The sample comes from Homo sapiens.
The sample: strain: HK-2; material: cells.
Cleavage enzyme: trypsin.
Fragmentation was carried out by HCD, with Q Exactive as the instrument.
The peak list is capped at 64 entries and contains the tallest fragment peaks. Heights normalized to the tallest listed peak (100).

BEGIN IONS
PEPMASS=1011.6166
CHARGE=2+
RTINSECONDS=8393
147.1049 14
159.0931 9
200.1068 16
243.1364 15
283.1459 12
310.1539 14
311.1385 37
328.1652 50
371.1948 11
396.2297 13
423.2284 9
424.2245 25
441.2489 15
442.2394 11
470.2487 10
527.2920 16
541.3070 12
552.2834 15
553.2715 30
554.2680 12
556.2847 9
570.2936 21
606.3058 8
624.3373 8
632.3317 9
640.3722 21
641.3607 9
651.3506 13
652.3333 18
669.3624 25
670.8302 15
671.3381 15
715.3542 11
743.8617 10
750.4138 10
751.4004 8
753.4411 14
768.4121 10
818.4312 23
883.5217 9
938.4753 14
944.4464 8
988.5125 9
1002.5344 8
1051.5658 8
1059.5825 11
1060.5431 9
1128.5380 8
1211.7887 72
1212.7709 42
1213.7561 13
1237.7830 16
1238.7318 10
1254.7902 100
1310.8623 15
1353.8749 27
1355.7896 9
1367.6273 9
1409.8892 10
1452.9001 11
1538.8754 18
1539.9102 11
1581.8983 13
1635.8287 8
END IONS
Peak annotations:
- 1254.7902: y12+
- 1353.8749: y13+
- 200.1068: b2+
- 328.1652: b3+
- 441.2489: b4+
- 570.2936: b5+
- 669.3624: b6+
- 310.1539: b3-H2O+
- 311.1385: b3-NH3+
- 424.2245: b4-NH3+
- 552.2834: b5-H2O+
- 553.2715: b5-NH3+
- 651.3506: b6-H2O+
- 652.3333: b6-NH3+
- 750.4138: b7-H2O+
- 751.4004: b7-NH3+
- 371.1948: internal QIE
Match: QAQIEVVPSASALIIKALK[Carbamyl] (prob. 0.30) or QAQIEVVPSASALIIK[Carbamyl]ALK (prob. 0.10)
Neutral mass: 2021.219 Da